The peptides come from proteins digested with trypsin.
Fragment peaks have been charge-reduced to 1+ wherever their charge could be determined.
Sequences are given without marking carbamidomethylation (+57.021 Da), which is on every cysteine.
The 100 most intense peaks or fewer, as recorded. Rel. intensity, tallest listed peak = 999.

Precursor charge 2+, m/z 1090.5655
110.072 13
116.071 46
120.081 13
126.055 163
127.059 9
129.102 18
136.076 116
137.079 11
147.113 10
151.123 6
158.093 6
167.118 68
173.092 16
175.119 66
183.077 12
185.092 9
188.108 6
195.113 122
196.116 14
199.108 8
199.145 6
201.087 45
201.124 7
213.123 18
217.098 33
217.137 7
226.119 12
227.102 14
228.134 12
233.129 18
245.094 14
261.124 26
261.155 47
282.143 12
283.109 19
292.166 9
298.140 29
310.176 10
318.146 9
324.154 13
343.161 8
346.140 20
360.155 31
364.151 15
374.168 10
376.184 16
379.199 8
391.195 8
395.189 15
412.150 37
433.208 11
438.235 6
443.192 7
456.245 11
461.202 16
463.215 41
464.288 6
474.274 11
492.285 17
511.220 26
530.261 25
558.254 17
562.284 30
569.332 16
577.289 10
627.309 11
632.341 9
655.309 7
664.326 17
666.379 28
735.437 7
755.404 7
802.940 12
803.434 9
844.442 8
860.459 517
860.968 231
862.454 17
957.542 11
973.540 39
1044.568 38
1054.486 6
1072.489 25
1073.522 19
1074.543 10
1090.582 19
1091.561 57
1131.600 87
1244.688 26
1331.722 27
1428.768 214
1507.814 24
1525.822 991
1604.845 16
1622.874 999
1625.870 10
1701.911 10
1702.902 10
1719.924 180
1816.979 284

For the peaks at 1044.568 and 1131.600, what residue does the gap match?
The two peaks differ by 87.032; this matches serine (S), residue mass 87.032.

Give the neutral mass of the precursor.
The m/z less the proton mass (1.00728), all multiplied by 2, is 2179.116 Da.

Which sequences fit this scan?
- EAYPPPPPSLSALPVSSVSER [almost certain, 99%]

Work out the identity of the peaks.
y1 (175.119), y3 (391.195), y5 (577.289), y6 (664.326), y9 (973.540), y10 (1044.568), y11 (1131.600), y12 (1244.688), y13 (1331.722), y14 (1428.768), y15 (1525.822), y16 (1622.874), y17 (1719.924), y18 (1816.979), b2 (201.087), b3 (364.151), b4 (461.202), b5 (558.254), b6 (655.309), y1-NH3 (158.093), y3-NH3 (374.168), y15-H2O (1507.814), y16-H2O++ (802.940), y17-H2O (1701.911), b2-H2O (183.077), b3-H2O (346.140), b4-H2O (443.192), a2 (173.092), a4 (433.208), a5 (530.261), a6 (627.309), int(PP-CO) (167.118), int(PS) (185.092), int(PP) (195.113), int(SL) (201.124), int(YP-CO) (233.129), int(YP) (261.124), int(PPS) (282.143), int(PPP) (292.166), int(PPPS) (379.199), int(PSLSA) (456.245), int(PPPSL) (492.285), int(PSLSAL) (569.332), immonium Y (136.076), immonium Y M+1 (137.079), int(PP) M+1 (196.116), y16-H2O++ M+1 (803.434), y17-H2O M+1 (1702.902)

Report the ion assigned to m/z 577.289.
m/z 577.289 represents y5, namely the last 5 residues (SVSER), charge 1+.

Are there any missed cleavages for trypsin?
Zero missed sites.